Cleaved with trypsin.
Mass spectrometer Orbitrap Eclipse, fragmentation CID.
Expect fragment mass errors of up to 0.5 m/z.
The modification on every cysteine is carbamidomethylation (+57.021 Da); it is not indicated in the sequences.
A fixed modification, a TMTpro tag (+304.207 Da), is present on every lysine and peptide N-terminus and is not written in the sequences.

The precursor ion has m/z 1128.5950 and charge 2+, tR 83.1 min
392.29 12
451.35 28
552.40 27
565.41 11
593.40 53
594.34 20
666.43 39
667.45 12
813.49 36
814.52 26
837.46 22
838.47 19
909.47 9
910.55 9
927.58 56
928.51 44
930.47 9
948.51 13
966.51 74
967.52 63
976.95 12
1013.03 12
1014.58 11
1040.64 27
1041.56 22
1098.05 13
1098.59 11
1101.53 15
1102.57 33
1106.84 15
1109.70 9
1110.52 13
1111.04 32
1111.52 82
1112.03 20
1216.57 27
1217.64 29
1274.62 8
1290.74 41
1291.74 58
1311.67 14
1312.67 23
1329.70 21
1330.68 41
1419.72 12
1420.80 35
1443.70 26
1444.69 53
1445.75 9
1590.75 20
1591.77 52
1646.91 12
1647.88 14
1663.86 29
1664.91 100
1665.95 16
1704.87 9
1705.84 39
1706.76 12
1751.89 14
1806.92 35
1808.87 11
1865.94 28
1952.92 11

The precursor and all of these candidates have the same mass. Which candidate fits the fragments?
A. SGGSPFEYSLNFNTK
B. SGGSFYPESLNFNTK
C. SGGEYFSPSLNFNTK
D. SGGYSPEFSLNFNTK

A; SGGSPFEYSLNFNTK.

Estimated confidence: 0.99
Ion assignments: 392.29 b1, 451.35 y1, 552.40 y2, 565.41 a4, 593.40 b4, 594.34 b4 13C, 666.43 y3, 667.45 y3 13C, 813.49 y4, 837.46 b6, 909.47 y5-H2O, 910.55 y5-NH3, 927.58 y5, 948.51 b7-H2O, 966.51 b7, 1040.64 y6, 1041.56 y6 13C, 1109.70 y7-H2O, 1111.52 b8-H2O, 1216.57 b9, 1290.74 y8, 1311.67 b10-H2O, 1329.70 b10, 1419.72 y9, 1443.70 b11, 1590.75 b12, 1646.91 y11-NH3, 1647.88 y11-NH3 13C, 1663.86 y11, 1704.87 b13